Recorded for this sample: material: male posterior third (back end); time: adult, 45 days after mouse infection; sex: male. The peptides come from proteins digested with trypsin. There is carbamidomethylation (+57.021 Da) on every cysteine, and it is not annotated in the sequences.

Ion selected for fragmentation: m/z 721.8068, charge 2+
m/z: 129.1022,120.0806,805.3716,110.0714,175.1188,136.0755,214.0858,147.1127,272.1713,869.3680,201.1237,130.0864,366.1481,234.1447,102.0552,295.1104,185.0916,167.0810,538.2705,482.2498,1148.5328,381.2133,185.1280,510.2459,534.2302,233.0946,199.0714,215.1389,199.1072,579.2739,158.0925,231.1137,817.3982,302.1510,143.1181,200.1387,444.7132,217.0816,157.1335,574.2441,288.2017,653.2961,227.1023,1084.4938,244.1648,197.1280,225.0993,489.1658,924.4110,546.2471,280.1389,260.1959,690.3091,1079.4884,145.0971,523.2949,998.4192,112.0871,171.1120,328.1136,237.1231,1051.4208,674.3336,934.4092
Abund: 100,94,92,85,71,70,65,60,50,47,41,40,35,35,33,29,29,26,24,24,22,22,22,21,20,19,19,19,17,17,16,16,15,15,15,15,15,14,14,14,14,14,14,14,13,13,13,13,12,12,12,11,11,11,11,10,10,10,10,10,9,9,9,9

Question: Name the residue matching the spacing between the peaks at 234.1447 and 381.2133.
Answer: Spacing 147.0686 -> phenylalanine (F), residue mass 147.0684.

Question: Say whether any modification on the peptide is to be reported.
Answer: Yes. Modification(s): oxidation on M2 and oxidation on M8.

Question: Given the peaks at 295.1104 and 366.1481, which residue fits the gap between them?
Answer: The spacing comes out at 71.0377. That corresponds to alanine (A), residue mass 71.0371.

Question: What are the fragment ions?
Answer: 147.1127 y1 +K | 234.1447 y2 +S | 381.2133 y3 +F | 869.3680 y7 | 295.1104 b2 +FM(ox) | 366.1481 b3 +A | 574.2441 b5 +AH | 129.1022 y1-18 | 130.0864 y1-17 | 579.2739 y5-64 | 805.3716 y7-64 | 231.1137 b2-64 | 302.1510 b3-64 | 510.2459 b5-64 | 546.2471 a5 | 280.1389 int. AAH | 489.1658 int. PEM(ox)D | 102.0552 immonium E | 110.0714 immonium H | 120.0806 immonium F

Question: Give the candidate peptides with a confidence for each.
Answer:
1) FM(ox)AAHPEM(ox)DFSK [secure, 99%]

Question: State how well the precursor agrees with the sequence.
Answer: From the calculated m/z, 721.8076, an error of -1.1 ppm follows.

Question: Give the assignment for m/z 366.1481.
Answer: For m/z 366.1481, the assignment is b3: the first 3 residues (FMA), charge 1+.

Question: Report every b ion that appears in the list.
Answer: b2, b3 and b5.